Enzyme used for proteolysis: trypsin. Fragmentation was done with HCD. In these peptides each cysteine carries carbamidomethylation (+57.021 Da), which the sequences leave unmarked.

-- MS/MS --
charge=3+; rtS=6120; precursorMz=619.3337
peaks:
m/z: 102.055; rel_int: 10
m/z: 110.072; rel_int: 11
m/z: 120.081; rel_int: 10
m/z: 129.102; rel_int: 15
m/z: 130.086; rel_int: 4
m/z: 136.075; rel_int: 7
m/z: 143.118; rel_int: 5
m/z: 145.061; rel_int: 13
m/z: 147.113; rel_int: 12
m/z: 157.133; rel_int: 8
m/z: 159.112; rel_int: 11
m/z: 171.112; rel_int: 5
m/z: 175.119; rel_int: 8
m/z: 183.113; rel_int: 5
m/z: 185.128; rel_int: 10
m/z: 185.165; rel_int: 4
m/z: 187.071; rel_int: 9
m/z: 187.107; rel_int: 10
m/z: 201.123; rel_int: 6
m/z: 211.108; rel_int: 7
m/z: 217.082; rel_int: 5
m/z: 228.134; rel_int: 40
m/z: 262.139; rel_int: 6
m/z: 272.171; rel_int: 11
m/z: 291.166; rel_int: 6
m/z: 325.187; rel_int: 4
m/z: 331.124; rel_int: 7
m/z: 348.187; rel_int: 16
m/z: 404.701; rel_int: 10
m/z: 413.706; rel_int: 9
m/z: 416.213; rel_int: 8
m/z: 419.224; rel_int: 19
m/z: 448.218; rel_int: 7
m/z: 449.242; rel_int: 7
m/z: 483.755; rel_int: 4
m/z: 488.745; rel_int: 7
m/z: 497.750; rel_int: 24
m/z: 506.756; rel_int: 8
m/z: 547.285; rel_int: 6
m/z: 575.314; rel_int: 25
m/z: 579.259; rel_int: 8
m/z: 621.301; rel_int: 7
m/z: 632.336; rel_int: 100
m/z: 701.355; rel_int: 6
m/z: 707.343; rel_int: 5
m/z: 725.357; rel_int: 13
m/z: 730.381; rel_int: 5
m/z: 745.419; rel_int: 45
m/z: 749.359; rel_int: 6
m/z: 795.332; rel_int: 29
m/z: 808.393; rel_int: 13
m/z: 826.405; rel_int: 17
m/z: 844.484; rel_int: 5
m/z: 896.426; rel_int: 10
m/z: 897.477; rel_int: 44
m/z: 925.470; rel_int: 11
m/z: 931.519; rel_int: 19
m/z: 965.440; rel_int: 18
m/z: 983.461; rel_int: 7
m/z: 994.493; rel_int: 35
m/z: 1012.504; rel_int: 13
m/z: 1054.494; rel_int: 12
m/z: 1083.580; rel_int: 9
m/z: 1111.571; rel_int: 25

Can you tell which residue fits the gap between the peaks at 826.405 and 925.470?
The spacing of 99.065 matches valine (V), whose residue mass is 99.068.

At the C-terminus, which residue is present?
The residue is lysine (K).

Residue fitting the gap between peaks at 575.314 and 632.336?
Gap: 57.022 | Match: glycine (G) | Residue mass: 57.021

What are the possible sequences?
* EVRPQDTVSVIGGVAGGSK, 99%

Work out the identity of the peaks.
ion	m/z
y8	632.336
y9	745.419
a8	897.477
internal IGG	228.134
b9-H2O	994.493
b10	1111.571
y7	575.314
b9-H2O(2+)	497.750
y11	931.519
y5	419.224
b7	826.405
y4	348.187
y1-H2O	129.102
b9	1012.504
b7-H2O	808.393
b6	725.357
internal GS	145.061
y1	147.113
b8	925.470
internal VS-CO	159.112
internal VS	187.107
a1	102.055
b7-H2O(2+)	404.701
a10	1083.580
b7(2+)	413.706
b9(2+)	506.756
b2-H2O	211.108
a2	201.123
b10-H2O(2+)	547.285
y3	291.166
internal IG	171.112
internal IG-CO	143.118
b6-H2O	707.343
y10	844.484
internal DT	217.082
y1-NH3	130.086